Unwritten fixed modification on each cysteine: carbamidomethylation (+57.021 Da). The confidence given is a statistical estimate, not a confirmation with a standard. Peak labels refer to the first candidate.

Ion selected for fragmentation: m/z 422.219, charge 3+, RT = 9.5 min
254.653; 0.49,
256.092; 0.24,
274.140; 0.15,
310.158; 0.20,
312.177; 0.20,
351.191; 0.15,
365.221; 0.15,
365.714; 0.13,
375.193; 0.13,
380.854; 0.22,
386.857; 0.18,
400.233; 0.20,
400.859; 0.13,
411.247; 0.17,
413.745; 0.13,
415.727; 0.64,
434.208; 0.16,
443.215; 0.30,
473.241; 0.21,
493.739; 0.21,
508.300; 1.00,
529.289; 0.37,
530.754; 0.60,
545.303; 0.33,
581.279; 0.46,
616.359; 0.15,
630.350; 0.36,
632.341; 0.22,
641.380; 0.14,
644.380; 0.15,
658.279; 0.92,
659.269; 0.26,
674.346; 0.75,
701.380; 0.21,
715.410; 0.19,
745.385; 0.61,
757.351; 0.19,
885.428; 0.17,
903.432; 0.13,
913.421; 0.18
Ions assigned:
y4(2+)	254.653
y2	312.177
y3	411.247
y4	508.300
b6	658.279
b7	757.351
Shortlist:
1. DGRAEEVPVHR: high, 90%
Modifications: none | Neutral mass: 1263.635 Da | Residues the ladder does not order: D1-E6, H10-R11

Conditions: This sample is of Myxococcus xanthus origin. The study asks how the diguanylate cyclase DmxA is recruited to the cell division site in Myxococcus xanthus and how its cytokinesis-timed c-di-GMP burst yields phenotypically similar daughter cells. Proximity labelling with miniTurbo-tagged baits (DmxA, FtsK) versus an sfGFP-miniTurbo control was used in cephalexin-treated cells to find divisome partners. Sample details: material: cells; treatment: biotin 100 µM and cephalexin 35 µg/ml; time: 4 h; medium: 1% CTT liquid medium; extract: streptavidin enrichment of biotinylated proteins, on-bead tryptic digest. The protease here was trypsin. Acquisition: HCD on Orbitrap Exploris 480.